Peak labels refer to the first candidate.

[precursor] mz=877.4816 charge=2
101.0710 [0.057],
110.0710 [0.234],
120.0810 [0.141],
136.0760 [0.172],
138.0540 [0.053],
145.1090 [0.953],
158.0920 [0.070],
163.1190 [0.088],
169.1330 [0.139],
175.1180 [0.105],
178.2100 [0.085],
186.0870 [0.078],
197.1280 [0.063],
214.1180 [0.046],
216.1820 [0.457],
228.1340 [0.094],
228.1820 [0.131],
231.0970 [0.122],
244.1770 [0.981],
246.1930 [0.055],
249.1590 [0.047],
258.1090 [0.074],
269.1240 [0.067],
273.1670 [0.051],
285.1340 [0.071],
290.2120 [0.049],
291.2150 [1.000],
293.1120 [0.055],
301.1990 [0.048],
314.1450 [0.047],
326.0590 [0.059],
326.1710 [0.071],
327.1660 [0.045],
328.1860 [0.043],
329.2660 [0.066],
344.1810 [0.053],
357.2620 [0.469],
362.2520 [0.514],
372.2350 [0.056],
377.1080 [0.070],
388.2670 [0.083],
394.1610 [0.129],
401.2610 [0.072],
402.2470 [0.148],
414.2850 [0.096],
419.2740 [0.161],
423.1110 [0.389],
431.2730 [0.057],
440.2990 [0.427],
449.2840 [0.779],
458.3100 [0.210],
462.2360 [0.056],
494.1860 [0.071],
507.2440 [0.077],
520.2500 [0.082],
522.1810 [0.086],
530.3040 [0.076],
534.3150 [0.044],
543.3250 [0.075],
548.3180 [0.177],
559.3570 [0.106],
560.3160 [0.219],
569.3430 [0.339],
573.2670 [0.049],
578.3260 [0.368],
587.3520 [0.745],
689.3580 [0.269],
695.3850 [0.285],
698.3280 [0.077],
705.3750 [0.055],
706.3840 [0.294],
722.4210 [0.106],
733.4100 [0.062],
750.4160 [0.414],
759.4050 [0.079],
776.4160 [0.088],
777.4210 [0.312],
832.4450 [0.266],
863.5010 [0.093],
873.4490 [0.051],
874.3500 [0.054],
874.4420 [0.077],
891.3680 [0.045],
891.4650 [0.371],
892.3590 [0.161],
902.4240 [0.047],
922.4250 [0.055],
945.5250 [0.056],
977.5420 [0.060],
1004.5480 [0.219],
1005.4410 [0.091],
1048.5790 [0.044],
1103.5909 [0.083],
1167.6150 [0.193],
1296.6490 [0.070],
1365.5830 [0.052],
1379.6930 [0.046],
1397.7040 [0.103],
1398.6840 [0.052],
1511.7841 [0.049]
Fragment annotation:
- 101.07: immonium Q
- 136.08: immonium Y
- 145.11: intact tag
- 158.09: internal NA-CO
- 186.09: internal NA
- 216.18: a1
- 228.13: internal LN
- 231.10: internal TE
- 244.18: b1
- 258.11: internal QE
- 291.22: y1
- 293.11: internal EY
- 314.15: internal NAQ
- 326.17: internal ITE-H2O
- 329.27: a2
- 344.18: internal ITE
- 357.26: b2
- 362.25: y2
- 394.16: internal TEY
- 431.27: y3-H2O
- 440.30: b3-H2O
- 449.28: y3
- 458.31: b3
- 462.24: internal YLNA
- 507.24: internal ITEY
- 559.36: a4
- 560.32: y4-H2O
- 569.34: b4-H2O
- 578.33: y4
- 587.35: b4
- 689.36: y5-NH3
- 706.38: y5
- 722.42: a5
- 750.42: b5
- 759.41: y6-H2O
- 777.42: y6
- 863.50: b6
- 873.45: y7-H2O
- 874.44: y7-NH3
- 891.47: y7
- 977.54: b7
- 1004.55: y8
- 1048.58: b8
- 1167.62: y9
- 1296.65: y10
- 1379.69: y11-H2O
- 1397.70: y11
Peptide: [iTRAQ4plex]-VITEYLNAQESAK[iTRAQ4plex]
Probability: 99%
Next best: none found
Chemical formula: C72[13C]6H128N18[15N]2O25
Calculated monoisotopic mass: 1752.9501 Da
Precursor error: -0.9 ppm
Matched intensity: 70%
Source protein: Staphylococcal nuclease domain-containing protein 1 (Snd1, Q78PY7)
Protein positions: 874-886
Species: Mus musculus
Neutral mass: 1752.949 Da
Stretches of unproven order: none

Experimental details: The material is from Mus musculus. Recorded for this sample: material: sperm; itraq mix: Cmtm4 knockout and wild type. Digested with trypsin. What were the spectra measured on? Q Exactive.